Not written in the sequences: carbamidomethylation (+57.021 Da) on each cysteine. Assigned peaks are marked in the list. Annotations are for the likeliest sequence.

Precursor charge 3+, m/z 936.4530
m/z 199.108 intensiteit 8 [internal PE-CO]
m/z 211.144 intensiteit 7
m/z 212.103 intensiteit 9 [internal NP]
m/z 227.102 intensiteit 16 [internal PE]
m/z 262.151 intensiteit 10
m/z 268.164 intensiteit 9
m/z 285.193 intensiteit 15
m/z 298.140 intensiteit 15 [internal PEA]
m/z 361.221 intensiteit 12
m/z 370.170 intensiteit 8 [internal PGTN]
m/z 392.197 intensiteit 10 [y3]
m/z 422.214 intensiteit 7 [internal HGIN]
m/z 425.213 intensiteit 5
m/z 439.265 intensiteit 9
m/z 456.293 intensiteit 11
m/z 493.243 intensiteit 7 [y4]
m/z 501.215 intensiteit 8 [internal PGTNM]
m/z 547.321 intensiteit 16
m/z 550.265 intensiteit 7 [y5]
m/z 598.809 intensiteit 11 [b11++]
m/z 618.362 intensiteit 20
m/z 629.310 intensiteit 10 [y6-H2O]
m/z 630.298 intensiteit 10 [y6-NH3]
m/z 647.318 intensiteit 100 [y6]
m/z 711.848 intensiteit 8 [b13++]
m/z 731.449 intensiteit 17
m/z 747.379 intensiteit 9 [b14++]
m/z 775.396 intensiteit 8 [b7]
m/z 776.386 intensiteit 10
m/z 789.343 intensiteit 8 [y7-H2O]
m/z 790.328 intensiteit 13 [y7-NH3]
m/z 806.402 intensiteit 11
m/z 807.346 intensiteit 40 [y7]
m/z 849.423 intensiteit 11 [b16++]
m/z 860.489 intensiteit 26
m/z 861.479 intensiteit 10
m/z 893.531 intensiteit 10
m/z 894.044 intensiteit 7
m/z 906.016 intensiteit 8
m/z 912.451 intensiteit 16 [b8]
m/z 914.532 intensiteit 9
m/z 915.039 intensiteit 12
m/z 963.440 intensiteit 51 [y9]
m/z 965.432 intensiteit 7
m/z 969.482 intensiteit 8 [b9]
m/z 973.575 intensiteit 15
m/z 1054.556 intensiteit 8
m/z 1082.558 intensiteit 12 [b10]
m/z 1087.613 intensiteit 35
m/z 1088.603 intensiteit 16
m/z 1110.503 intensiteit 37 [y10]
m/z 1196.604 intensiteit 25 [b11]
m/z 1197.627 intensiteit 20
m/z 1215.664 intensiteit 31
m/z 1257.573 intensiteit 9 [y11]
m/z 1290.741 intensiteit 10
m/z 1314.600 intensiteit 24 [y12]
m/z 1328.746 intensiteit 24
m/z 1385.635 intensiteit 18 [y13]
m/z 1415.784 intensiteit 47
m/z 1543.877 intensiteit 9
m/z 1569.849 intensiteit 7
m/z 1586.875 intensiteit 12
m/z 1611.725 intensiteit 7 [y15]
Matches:
#1 FDKDGVLHGINPEAGFFGVCPGTNMK (good)
Formula: C125H187N33O37S2
Calculated monoisotopic mass: 2806.3207 Da
Mass error: +5.9 ppm
Matched intensity: 53%
Bonds covered: 15 of 25
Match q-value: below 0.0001
Taxon: Dreissena polymorpha
Observed mass: 2806.337 Da
Order taken from the database: F1-L7, P12-E13, G18-V19, N24-K26

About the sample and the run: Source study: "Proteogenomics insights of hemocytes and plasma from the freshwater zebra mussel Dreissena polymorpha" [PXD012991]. This one is from Dreissena polymorpha. The digesting enzyme was trypsin. What were the spectra measured on? Q Exactive.